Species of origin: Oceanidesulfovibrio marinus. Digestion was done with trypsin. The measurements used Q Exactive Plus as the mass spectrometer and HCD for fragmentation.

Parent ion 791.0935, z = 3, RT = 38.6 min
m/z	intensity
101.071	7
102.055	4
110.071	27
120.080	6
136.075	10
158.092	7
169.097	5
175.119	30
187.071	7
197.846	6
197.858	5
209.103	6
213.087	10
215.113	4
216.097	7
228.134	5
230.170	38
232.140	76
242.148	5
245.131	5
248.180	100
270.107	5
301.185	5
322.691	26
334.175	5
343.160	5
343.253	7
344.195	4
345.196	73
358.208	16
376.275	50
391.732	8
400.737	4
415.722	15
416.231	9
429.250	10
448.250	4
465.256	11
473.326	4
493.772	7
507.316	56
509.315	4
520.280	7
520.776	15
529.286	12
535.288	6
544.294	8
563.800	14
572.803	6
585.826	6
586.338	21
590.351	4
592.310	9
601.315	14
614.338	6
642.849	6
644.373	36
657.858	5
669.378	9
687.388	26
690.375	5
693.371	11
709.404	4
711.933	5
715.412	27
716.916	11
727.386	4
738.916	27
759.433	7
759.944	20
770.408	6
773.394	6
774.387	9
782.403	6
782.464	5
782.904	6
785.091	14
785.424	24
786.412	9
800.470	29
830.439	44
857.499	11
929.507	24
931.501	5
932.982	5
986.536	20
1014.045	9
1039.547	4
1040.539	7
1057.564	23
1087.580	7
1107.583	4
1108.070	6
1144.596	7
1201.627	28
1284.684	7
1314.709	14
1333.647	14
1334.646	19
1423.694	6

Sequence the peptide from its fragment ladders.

Precursor (3+) at m/z 791.0935: neutral mass 2370.259 Da.

Take water plus a proton (19.018) as the start and read the y series from the C-terminus:
y1 376.275: +357.257 = K(+229.16)
y2 507.316: +131.041 = M
y3 644.373: +137.057 = H
y4 715.412: +71.039 = A
y5 830.439: +115.027 = D
y6 929.507: +99.068 = V
y7 1057.564: +128.057 = Q
y? 1284.684: +227.120 = a gap that may be A + R, or L/I + N, or Q + V (this step gives no order)
Going from the last y ion to the whole peptide (MH+): 1086.58 = an unassigned stretch

In the b series, reading runs from the N-terminus and begins at a proton (1.007):
b1 345.196: +344.189 = a gap consistent with D, after taking off the terminal +229.16
b2 416.231: +71.035 = A
b4 586.338: +170.107 = a gap that may be A + V, or G + L/I (this step gives no order)
b5 687.388: +101.050 = T
b6 800.470: +113.082 = L/I
b7 857.499: +57.029 = G
b8 986.536: +129.037 = E
b9 1087.580: +101.044 = T
b10 1144.596: +57.016 = G
b11 1201.627: +57.031 = G
b12 1314.709: +113.082 = L/I

Reading, N- to C-terminus: <344.189>A<170.107>TLGETGGLQVDAHMK(tmt) (unresolved stretches are given as masses). Each L may be isoleucine.

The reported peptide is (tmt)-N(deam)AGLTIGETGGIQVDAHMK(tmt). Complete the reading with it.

The gap of 344.189 is (tmt)-N(deam), calculated 344.190.
The gap of 170.107 is GL, calculated 170.106.
Total: 2370.262 Da calculated, 2370.259 Da from the precursor.

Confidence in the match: 99%
Interpreted peaks: Q immonium (101.071); E immonium (102.055); H immonium (110.071); internal-GE (187.071); internal-AH (209.103); internal-TGG (216.097); internal-QV (228.134); tag ion (230.170); internal-IQ (242.148); y3²⁺ (322.691); internal-QVD (343.160); b1 (345.196); y4²⁺ (358.208); y1 (376.275); y5²⁺ (415.722); b2 (416.231); y6²⁺ (465.256); y2 (507.316); y7-H2O²⁺ (520.280); y7-NH3²⁺ (520.776); y7²⁺ (529.286); y8²⁺ (585.826); b4 (586.338); y9²⁺ (614.338); y10²⁺ (642.849); y3 (644.373); b5-H2O (669.378); b5 (687.388); y11²⁺ (693.371); y4 (715.412); b6-H2O (782.464); precursor-H2O³⁺ (785.091); precursor-NH3³⁺ (785.424); y13²⁺ (786.412); b6 (800.470); y5 (830.439); b7 (857.499); y6 (929.507); b17²⁺ (932.982); b8 (986.536); y18²⁺ (1014.045); y7-H2O (1039.547); y7-NH3 (1040.539); y7 (1057.564); b9 (1087.580); b10 (1144.596); b11 (1201.627); y10 (1284.684); b12 (1314.709)